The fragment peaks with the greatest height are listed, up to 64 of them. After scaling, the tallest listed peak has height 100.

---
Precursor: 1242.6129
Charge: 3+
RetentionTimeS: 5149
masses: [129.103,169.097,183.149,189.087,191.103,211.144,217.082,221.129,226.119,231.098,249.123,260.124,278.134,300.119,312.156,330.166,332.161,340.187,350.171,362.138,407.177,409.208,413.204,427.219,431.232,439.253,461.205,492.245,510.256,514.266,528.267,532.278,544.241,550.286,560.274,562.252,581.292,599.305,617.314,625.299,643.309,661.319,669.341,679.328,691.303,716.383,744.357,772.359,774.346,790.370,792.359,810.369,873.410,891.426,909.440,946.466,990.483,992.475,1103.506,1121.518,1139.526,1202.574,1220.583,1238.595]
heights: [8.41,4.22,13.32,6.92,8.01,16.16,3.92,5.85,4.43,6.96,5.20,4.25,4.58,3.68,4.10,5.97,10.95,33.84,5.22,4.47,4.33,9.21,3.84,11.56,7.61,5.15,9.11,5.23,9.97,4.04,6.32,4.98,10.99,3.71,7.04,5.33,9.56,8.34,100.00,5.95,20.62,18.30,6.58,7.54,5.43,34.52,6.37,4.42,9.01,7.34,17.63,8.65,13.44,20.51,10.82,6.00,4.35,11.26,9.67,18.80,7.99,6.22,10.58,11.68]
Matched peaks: 427.219: y8-NH3 2+; 625.299: b6-H2O; 643.309: b6; 716.383: y6; 772.359: b7
Candidate: HGTSFIEQVSVSHLQPLM[Oxidation]GGTESSISEPGSPSRNR via the M+1 peak - long shot, 20%; else SSFSITREAQVNVRMDSFDEDLARPSGLLAQER via the M+1 peak - long shot, 15%; else SSFSITREAQVN[Deamidated]VRMDSFDEDLARPSGLLAQER - long shot, 10%; else SSFSITREAQVNVRMDSFDEDLARPSGLLAQ[Deamidated]ER - long shot, 5%
Observed mass: 3724.817 Da (M+1 peak)

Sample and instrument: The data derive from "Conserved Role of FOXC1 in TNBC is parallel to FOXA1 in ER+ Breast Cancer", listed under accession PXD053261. Material from Homo sapiens was analysed. Experimental condition: strain: BT-549; material: cells (chromatin lysate); health: triple-negative breast cancer; medium: RPMI 1640 with 10% FBS; treatment: IgG control pull-down; extract: RIME immunoprecipitation, on-bead tryptic digest. Protease for the digest: trypsin. The spectra come from Q Exactive HF, and fragmentation was by HCD.